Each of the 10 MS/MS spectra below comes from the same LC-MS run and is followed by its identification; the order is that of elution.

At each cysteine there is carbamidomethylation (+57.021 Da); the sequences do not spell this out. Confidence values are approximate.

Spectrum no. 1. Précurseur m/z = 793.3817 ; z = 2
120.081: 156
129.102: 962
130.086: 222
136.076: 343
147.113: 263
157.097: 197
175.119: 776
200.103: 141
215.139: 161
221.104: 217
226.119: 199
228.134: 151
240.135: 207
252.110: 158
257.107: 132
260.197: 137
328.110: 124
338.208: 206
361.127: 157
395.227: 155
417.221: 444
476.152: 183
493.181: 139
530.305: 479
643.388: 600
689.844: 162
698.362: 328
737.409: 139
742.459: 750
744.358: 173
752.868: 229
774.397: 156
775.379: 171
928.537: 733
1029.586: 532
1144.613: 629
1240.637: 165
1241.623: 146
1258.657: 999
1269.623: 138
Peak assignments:
- 1258.657: y10
- 175.119: y1
- 742.459: y6
- 928.537: y7
- 1144.613: y9
- 643.388: y5
- 1029.586: y8
- 530.305: y4
- 417.221: y3
- 698.362: y11(2+)
- 1240.637: y10-18
- 689.844: y11-17(2+)
- 252.110: int. HN
- 228.134: int. LN
- 1241.623: y10-17
- 493.181: b4-64
- 328.110: b2
Assignment: (carb)-M(ox)HNDTWVLLNQR
Estimated confidence: 99%
Other candidates: none
Mods: carbamylation on the N-terminus and oxidation on M1; Precursor error: +1.3 ppm; Observed mass: 1584.749 Da

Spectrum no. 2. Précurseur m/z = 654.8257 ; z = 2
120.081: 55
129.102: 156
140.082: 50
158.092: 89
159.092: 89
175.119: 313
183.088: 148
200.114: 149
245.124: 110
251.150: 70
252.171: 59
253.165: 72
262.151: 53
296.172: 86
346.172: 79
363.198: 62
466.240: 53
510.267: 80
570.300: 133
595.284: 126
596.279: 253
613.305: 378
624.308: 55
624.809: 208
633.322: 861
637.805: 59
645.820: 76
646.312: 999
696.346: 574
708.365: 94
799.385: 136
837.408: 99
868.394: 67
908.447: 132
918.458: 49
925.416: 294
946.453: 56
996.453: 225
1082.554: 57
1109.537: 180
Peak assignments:
- 646.312: parent-17(2+)
- 696.346: y5
- 613.305: b6
- 175.119: y1
- 925.416: y8
- 596.279: b6-17
- 996.453: y9
- 1109.537: y10
- 200.114: b1
- 799.385: b7
- 245.124: y2-17
- 158.092: y1-17
- 159.092: immonium W
- 296.172: b2-17
- 510.267: y4
- 346.172: y3-17
- 645.820: parent-18(2+)
- 868.394: y7
- 363.198: y3
- 946.453: b8
- 120.081: immonium F
- 262.151: y2
- 918.458: a8
Assignment: (carb)-RLAGGDWFTSR
Estimated confidence: 99%
Other candidates: none
Mods: carbamylation on the N-terminus; Precursor error: -0.2 ppm; Observed mass: 1307.637 Da

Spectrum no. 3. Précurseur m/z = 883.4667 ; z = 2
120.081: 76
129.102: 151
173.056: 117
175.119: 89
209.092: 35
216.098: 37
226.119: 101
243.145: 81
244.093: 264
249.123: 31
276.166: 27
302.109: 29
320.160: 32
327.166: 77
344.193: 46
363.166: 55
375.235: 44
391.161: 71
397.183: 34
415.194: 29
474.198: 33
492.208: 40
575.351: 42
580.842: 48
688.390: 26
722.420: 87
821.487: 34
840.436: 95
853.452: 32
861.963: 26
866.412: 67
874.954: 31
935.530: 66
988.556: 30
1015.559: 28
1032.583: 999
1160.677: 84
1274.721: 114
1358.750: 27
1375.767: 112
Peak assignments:
- 1032.583: y9
- 244.093: b2
- 173.056: b1
- 1274.721: y11
- 1375.767: y12
- 175.119: y1
- 722.420: y6
- 1160.677: y10
- 243.145: int. NK
- 120.081: immonium F
- 391.161: b3
- 935.530: y8
- 363.166: a3
- 580.842: y10(2+)
- 344.193: int. TNK
- 375.235: y3
- 575.351: y5
- 492.208: b4
- 216.098: a2
- 821.487: y7
- 474.198: b4-18
- 320.160: int. AFT
- 249.123: int. FT
- 874.954: parent-17(2+)
- 1015.559: y9-17
- 276.166: y2
- 1358.750: y12-17
- 688.390: y12(2+)
Assignment: (carb)-EAFTNKPNVFTVVTR
Estimated confidence: 99%
Other candidates: none
Mods: carbamylation on the N-terminus; Precursor error: +1.7 ppm; Observed mass: 1764.919 Da

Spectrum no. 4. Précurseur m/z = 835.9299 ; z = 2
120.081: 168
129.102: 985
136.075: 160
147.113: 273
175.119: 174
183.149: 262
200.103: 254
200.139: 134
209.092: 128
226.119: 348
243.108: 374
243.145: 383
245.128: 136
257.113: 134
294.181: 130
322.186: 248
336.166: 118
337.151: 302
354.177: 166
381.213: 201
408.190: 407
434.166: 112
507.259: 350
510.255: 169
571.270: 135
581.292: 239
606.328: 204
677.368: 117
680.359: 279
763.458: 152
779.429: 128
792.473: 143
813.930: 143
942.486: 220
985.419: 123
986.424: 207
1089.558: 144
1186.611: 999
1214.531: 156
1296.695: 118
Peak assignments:
- 1186.611: y10
- 129.102: y1-18
- 408.190: int. PFY
- 243.108: b2
- 507.259: int. PFYV
- 680.359: y6
- 147.113: y1
- 581.292: y5
- 942.486: y8
- 606.328: int. PFYVV
- 381.213: y3
- 510.255: y4
- 120.081: immonium F
- 136.075: immonium Y
- 1089.558: y9
- 294.181: y2
- 779.429: y7
- 1296.695: y11-18
- 677.368: int. PFYVVA
Assignment: (carb)-AQNKPFYVVAESFK
Estimated confidence: 99%
Other candidates: none
Mods: carbamylation on the N-terminus; Precursor error: -0.7 ppm; Observed mass: 1669.845 Da

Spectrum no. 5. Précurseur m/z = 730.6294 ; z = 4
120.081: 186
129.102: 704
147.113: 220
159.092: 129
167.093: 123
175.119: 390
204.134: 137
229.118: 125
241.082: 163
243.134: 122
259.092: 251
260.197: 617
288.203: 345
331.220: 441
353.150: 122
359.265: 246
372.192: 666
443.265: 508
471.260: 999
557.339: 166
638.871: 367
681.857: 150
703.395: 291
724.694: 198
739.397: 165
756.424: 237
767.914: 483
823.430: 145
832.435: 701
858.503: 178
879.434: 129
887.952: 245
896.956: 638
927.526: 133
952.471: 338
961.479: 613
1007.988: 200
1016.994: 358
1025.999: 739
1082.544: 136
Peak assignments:
- 1025.999: y16(2+)
- 832.435: y13(2+)
- 896.956: y14(2+)
- 961.479: y15(2+)
- 767.914: y12(2+)
- 331.220: y2
- 175.119: y1
- 638.871: y10(2+)
- 1016.994: y16-18(2+)
- 952.471: y15-18(2+)
- 703.395: y11(2+)
- 259.092: int. EE
- 887.952: y14-18(2+)
- 756.424: b6
- 557.339: y9(2+)
- 739.397: b6-17
- 241.082: int. EE-18
- 823.430: y13-18(2+)
- 1082.544: y17(2+)
- 229.118: int. VE
- 243.134: int. LE
Assignment: (carb)-KKVEEVLEEEEEEYVVEKVLDRR
Estimated confidence: 95%
Other candidates: none
Mods: carbamylation on the N-terminus; Precursor error: +0.4 ppm; Observed mass: 2918.488 Da

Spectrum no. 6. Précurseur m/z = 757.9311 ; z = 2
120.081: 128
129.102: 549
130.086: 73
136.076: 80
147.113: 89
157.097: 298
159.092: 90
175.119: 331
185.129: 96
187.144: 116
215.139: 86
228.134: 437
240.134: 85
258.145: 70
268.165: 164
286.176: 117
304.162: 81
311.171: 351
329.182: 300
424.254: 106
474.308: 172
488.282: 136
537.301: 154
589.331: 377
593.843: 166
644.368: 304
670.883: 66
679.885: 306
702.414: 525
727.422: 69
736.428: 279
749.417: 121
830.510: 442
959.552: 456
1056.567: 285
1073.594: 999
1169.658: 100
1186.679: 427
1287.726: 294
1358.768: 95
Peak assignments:
- 1073.594: y9
- 129.102: a1
- 702.414: y6
- 959.552: y8
- 830.510: y7
- 228.134: b2
- 1186.679: y10
- 589.331: y5
- 311.171: b3-18
- 175.119: y1
- 679.885: y12(2+)
- 644.368: y11(2+)
- 329.182: b3
- 157.097: b1
- 1287.726: y11
- 1056.567: y9-17
- 593.843: y10(2+)
- 268.165: int. ATL-18
- 537.301: y9(2+)
- 488.282: y4
- 749.417: parent-17(2+)
- 286.176: int. ATL
- 187.144: int. TL-28
- 424.254: b4-18
- 1169.658: y10-17
- 185.129: int. AL
- 1358.768: y12
- 215.139: int. TL
- 240.134: int. EK-18
- 304.162: y2
- 258.145: int. EK
Assignment: (carb)-LATLNEKLTALER
Estimated confidence: 99%
Other candidates: none
Mods: carbamylation on the N-terminus; Precursor error: +0.8 ppm; Observed mass: 1513.848 Da

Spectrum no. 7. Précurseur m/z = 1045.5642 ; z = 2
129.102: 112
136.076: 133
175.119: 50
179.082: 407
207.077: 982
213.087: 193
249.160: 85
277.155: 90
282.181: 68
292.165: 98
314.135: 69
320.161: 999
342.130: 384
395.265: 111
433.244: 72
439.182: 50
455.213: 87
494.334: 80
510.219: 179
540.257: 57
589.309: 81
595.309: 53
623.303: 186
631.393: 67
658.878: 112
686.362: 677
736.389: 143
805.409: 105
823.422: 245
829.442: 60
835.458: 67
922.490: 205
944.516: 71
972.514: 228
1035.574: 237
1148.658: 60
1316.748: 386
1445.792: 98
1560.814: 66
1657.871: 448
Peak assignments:
- 320.161: b2
- 207.077: b1
- 686.362: y6
- 1657.871: y15
- 179.082: a1
- 1316.748: y12
- 342.130: int. PDE
- 823.422: y7
- 1035.574: y9
- 922.490: y8
- 213.087: int. PD
- 623.303: int. PDEPAI
- 510.219: int. PDEPA
- 136.076: immonium Y
- 129.102: y1-18
- 658.878: y12(2+)
- 395.265: int. PAII
- 292.165: a2
- 1445.792: y13
- 455.213: int. LPDE
- 589.309: y5
- 494.334: int. PAIIV
- 433.244: b3
- 282.181: int. PAI
- 631.393: int. PAIIVH
- 1560.814: y14
- 1148.658: y10
- 829.442: y15(2+)
- 540.257: int. PNWAA
- 439.182: int. PDEP
Assignment: (carb)-YILPDEPAIIVHPNWAAK
Estimated confidence: 99%
Other candidates: none
Mods: carbamylation on the N-terminus; Precursor error: +6.8 ppm; Observed mass: 2089.114 Da

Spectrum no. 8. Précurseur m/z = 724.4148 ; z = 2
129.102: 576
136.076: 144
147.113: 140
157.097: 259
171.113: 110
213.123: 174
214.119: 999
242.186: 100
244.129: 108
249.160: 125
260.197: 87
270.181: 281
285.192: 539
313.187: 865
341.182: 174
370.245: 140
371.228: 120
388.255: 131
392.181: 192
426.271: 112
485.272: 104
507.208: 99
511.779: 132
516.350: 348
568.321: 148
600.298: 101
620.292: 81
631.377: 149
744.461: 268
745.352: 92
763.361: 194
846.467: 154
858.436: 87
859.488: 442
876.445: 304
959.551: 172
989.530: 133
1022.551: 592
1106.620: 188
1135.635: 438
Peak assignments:
- 214.119: b2
- 313.187: b3
- 1022.551: y8
- 129.102: a1
- 285.192: a3
- 859.488: y7
- 1135.635: y9
- 516.350: y4
- 270.181: int. GVL
- 744.461: y6
- 157.097: b1
- 392.181: int. LYD
- 631.377: y5
- 568.321: y9(2+)
- 136.076: immonium Y
- 147.113: y1
- 370.245: y3-18
- 511.779: y8(2+)
- 388.255: y3
- 371.228: y3-17
- 426.271: b4
- 244.129: int. DK
- 485.272: int. LDKQ
- 242.186: y2-18
- 507.208: int. YDLD
- 260.197: y2
Assignment: (carb)-LGVLYDLDKQIK
Estimated confidence: 99%
Other candidates: none
Mods: carbamylation on the N-terminus; Precursor error: +4.7 ppm; Observed mass: 1446.815 Da

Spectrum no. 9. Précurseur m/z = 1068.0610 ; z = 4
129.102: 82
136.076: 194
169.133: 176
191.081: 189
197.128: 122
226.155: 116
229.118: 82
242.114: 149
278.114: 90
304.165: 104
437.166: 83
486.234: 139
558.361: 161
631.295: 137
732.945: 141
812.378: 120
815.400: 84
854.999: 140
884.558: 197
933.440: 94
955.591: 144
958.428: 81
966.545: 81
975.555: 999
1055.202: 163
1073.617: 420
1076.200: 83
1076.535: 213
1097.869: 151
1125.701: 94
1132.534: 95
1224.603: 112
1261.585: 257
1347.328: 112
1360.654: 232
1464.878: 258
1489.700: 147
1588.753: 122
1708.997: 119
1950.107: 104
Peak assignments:
- 975.555: y19(2+)
- 1073.617: y21(2+)
- 1464.878: y14
- 1261.585: b10
- 1360.654: b11
- 884.558: y8
- 136.076: immonium Y
- 191.081: b1
- 169.133: int. VP-28
- 558.361: y5
- 242.114: int. PGS
- 1489.700: b12
- 955.591: y9
- 732.945: y14(2+)
- 854.999: y16(2+)
- 486.234: int. PGSPF
- 631.295: b10(2+)
- 1588.753: b13
- 197.128: int. VP
- 1708.997: y16
- 226.155: int. KP
- 304.165: b2
- 1950.107: y19
- 1132.534: b9
- 1125.701: y11
- 815.400: b6
- 437.166: int. TYDG
- 129.102: y1-18
- 229.118: int. EV
- 966.545: y19-18(2+)
Assignment: (carb)-FLPREEGPYEVEVTYDGVPVPGSPFPLEAVAPTKPSKVK
Estimated confidence: 90%
Other candidates: none
Mods: carbamylation on the N-terminus; Precursor error: +2.4 ppm; Observed mass: 4268.215 Da

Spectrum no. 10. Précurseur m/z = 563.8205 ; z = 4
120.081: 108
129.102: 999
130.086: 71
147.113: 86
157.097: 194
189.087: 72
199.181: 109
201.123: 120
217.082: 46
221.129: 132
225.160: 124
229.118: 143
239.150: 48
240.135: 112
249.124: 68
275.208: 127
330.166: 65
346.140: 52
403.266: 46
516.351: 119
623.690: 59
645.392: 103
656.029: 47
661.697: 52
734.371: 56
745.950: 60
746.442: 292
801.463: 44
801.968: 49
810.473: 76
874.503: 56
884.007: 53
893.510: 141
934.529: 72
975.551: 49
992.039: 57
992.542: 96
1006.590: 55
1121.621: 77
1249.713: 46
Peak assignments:
- 129.102: a1
- 746.442: y6
- 157.097: b1
- 229.118: int. LD
- 893.510: y7
- 221.129: int. TF-28
- 275.208: y2
- 201.123: int. LD-28
- 516.351: y4
- 120.081: immonium F
- 645.392: y5
- 992.542: y16(2+) M+1
- 147.113: y1
- 1121.621: y9
- 810.473: y13(2+)
- 189.087: int. DT-28
- 934.529: y15(2+)
- 130.086: y1-17
- 249.124: int. TF
- 330.166: int. LDT
- 745.950: y12(2+)
- 992.039: y16(2+)
- 1006.590: y8
- 884.007: y14(2+)
- 661.697: y16(3+)
- 801.968: y13-18(2+) M+1
- 1249.713: y10
- 403.266: y3
- 217.082: int. DT
- 801.463: y13-18(2+)
Assignment: (carb)-ILDTFEKLKDLFTELQKK
Estimated confidence: 99%
Other candidates: none
Mods: carbamylation on the N-terminus; Precursor error: +2.9 ppm; Observed mass: 2251.253 Da

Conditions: Organism(s): Homo sapiens. Conditions of this sample: clinical group: histologically normal; time: adult; material: natural killer cells; extract: basic reversed-phase peptide fractionation; method: basic reversed-phase fractionation, LTQ Orbitrap Elite; fraction: 19. Proteolysis: trypsin. Fragmentation method: HCD.